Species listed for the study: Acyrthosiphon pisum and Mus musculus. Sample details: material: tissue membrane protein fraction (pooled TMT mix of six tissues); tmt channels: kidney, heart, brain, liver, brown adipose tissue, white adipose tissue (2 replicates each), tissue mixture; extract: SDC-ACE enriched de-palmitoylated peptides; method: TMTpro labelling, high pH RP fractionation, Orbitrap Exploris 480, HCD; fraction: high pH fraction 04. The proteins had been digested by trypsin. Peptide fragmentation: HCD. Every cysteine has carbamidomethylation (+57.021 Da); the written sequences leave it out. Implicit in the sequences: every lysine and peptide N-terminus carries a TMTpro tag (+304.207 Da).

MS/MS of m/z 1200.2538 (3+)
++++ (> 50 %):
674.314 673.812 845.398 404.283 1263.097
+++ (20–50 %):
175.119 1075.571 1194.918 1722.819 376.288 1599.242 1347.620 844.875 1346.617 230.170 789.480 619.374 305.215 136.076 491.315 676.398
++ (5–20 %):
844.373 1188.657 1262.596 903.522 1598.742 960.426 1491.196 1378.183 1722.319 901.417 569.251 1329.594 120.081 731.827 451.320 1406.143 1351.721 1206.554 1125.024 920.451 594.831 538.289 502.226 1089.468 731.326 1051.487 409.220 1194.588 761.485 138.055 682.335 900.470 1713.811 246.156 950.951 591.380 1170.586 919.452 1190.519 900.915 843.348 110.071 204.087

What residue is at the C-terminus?
R = arginine.

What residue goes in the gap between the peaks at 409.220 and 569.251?
A residue mass of 160.031, that of cysteine (C) with carbamidomethylation, matches the observed gap of 160.031.

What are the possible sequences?
VSQGLNGDLYFSNVLPEDTREDYICYAR
Confidence in the match: firm
Other possibilities: none close

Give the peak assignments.
175.119	y1 +R
246.156	y2 +A
409.220	y3 +Y
569.251	y4 +C
682.335	y5 +I
845.398	y6 +Y
960.426	y7 +D
1089.468	y8 +E
1346.617	y10 +TR
673.812	y10++
731.326	y11++ +D
844.373	y13++ +PE
900.915	y14++ +L
1262.596	y20++
404.283	b1 +V
491.315	b2 +S
619.374	b3 +Q
676.398	b4 +G
789.480	b5 +L
903.522	b6 +N
1075.571	b8 +GD
1188.657	b9 +L
1351.721	b10 +Y
1329.594	y10-NH3
376.288	a1
591.380	a3
761.485	a5
1194.588	prec-NH3+++
502.226	EDTR internal
120.081	immonium F
136.076	immonium Y
305.215	cleaved tag
674.314	y10++ M+1
731.827	y11++ M+1
844.875	y13++ M+1
901.417	y14++ M+1
1347.620	y10 M+1

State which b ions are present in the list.
b1, b2, b3, b4, b5, b6, b8, b9 and b10.

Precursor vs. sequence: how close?
That is an error of +0.7 ppm, since the calculated m/z is 1200.2530.